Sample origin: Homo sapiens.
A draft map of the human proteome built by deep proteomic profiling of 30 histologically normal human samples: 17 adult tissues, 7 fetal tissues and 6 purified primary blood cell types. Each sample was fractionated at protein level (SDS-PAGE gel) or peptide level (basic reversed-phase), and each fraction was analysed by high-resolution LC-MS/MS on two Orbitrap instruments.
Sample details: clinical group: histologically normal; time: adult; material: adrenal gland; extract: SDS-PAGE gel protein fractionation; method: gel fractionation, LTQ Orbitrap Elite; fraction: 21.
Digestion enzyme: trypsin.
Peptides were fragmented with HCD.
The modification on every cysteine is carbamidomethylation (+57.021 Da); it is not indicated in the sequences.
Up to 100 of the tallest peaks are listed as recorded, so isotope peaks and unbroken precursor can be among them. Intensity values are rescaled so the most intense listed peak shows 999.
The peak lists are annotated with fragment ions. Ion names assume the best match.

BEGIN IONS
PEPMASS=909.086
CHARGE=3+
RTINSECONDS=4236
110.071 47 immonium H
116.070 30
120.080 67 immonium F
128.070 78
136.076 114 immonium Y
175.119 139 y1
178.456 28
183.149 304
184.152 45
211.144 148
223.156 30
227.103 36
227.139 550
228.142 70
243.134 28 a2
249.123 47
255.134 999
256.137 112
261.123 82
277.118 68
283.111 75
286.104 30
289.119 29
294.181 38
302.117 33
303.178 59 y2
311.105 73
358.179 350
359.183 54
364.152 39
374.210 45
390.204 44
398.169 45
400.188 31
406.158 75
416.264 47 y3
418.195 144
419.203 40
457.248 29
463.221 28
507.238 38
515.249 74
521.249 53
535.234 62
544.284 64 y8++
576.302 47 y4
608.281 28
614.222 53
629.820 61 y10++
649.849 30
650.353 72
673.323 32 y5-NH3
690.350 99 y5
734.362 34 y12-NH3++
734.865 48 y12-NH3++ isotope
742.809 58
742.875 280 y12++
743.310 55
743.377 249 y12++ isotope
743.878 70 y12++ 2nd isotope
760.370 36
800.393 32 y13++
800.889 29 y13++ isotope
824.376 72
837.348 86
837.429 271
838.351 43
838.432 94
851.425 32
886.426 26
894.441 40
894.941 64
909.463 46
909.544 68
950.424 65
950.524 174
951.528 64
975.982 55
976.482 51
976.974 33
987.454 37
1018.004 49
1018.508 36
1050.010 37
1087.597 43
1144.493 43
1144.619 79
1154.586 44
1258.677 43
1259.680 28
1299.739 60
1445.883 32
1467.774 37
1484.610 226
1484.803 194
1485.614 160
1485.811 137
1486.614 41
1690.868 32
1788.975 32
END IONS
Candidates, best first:
1. (+42.01)-VEYPIMYSTDPENGHIFNCIQR, probability 0.90
PTMs: acetylation on the N-terminus | Monoisotopic mass: 2724.2312 Da | Explained intensity: 18% | Source protein: Glutathione S-transferase 3, mitochondrial (MGST3, O14880) | Protein positions: 38-59 | Species: Homo sapiens | Neutral mass: 2724.236 Da